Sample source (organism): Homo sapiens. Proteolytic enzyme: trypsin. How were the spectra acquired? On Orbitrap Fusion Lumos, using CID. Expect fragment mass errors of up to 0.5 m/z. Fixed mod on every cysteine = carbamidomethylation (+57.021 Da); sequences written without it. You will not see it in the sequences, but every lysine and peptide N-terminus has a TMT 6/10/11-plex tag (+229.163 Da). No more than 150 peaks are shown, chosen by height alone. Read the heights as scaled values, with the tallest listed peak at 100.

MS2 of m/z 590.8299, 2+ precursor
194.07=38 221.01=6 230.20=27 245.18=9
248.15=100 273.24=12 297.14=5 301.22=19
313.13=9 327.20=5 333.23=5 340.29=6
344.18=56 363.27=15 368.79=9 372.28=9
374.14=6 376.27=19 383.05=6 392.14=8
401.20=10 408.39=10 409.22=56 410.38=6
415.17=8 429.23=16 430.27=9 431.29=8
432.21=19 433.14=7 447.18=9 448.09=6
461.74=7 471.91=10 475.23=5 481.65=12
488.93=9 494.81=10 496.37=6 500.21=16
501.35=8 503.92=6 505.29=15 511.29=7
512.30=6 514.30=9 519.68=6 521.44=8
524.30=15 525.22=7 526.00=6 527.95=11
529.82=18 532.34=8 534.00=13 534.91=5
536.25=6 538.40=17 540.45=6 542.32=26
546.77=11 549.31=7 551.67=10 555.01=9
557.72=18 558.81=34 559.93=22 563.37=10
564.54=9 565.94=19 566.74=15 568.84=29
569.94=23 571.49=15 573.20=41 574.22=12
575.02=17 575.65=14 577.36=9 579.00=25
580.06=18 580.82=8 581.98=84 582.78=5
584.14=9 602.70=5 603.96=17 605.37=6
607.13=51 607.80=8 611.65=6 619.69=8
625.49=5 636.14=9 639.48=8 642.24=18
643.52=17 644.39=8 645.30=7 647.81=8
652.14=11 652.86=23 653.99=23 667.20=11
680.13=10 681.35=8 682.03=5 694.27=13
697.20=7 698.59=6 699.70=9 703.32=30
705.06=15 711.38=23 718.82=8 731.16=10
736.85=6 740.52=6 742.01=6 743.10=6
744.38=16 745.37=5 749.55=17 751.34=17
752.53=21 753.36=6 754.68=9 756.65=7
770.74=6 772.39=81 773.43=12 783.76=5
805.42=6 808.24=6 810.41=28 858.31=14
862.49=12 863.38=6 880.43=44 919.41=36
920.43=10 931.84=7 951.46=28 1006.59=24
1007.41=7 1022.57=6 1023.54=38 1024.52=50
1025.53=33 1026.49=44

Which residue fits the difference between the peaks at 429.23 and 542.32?
It works out to 113.09, which fits leucine or isoleucine (L/I) (residue mass 113.08).

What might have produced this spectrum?
1. AQLTEFSR (prob. 99%)

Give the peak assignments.
a1: 273.24
b1: 301.22
y3-NH3: 392.14
a2: 401.20
y3: 409.22
y3 M+1: 410.38
b2: 429.23
a3: 514.30
b3-H2O: 524.30
b3: 542.32
precursor-H2O(2+): 581.98
b5: 772.39
b5 M+1: 773.43
y7: 880.43
b6: 919.41
b6 M+1: 920.43
b7: 1006.59
b7 M+1: 1007.41

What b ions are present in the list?
b1, b2, b3, b5, b6 and b7.

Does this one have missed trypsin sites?
Zero.

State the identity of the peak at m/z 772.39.
The signal at m/z 772.39 corresponds to b5, namely the first 5 residues (AQLTE), charge 1+.